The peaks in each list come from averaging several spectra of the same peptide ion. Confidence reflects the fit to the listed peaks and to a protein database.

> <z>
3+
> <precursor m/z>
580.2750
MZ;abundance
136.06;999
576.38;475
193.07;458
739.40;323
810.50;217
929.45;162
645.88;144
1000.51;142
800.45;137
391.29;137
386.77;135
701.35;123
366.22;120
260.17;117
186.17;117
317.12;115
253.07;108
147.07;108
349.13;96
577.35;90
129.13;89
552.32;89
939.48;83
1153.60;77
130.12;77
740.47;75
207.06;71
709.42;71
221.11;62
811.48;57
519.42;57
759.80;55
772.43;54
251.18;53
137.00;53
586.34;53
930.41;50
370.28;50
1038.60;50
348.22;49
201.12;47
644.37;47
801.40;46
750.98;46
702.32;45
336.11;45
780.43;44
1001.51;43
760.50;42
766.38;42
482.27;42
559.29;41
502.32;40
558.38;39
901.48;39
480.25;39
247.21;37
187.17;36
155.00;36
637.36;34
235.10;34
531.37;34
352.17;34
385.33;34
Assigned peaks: y1 +K 147.07, y2 +L 260.17, y3 +M 391.29, y4 +Q 519.42, y5 +G 576.38, y6 +Y 739.40, y6++ 370.28, y7 +A 810.50, y8 +E 939.48, y9 +V 1038.60, y10 +D 1153.60, y11++ +H 645.88, b2 +GY 221.11, b3 +D 336.11, b5 +LH 586.34, b6 +D 701.35, b7 +V 800.45, b8 +E 929.45, b9 +A 1000.51, y1-H2O 129.13, y4-NH3 502.32, a2 193.07, Y immonium 136.06, b7 isotope 801.40, y7 isotope 811.48, b8 isotope 930.41, b9 isotope 1001.51
Sequence: GYDLHDVEAYGQMLK (near certain, 99%)
Modifications: none; Matched intensity: 66%; Bond coverage: 13 of 14; From protein: Phosphoethanolamine N-methyltransferase 1 (PEAMT1, A0A1D6NER6); Stretches of unproven order: G1-Y2

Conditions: The origin of the sample is Zea mays. The fragments were produced by HCD. Fragment masses are of low resolution, good to about 0.5 m/z.